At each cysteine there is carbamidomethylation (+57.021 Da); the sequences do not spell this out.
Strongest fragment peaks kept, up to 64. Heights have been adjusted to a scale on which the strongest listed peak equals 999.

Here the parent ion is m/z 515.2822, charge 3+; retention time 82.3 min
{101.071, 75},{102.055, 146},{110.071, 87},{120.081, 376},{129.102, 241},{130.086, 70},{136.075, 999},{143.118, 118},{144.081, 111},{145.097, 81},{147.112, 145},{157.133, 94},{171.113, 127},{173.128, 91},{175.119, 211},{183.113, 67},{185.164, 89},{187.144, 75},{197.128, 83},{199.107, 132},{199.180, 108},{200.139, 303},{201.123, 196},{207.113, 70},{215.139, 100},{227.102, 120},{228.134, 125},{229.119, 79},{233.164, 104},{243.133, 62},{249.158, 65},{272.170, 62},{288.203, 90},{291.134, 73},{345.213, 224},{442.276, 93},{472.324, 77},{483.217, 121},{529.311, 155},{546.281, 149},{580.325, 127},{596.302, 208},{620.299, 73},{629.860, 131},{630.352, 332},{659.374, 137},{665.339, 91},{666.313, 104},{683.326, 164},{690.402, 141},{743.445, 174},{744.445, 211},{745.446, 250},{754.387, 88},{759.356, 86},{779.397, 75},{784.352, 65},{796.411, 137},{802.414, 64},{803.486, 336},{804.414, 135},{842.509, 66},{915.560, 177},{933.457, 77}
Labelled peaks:
y(1) 175.119
y(2) 272.170
y(4) 442.276
y(5) 529.311
y(6) 630.352
y(7) 743.445
y(8) 842.509
a(2) 145.097
Likeliest peptide: TAN(deam)SDVIVITSGIPR
Match probability: 80%

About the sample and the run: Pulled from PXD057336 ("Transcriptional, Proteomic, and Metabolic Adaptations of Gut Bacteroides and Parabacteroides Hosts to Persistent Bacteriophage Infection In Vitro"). Protein cleavage by trypsin. Peptides were fragmented with HCD and the spectra were recorded on Orbitrap Exploris 480.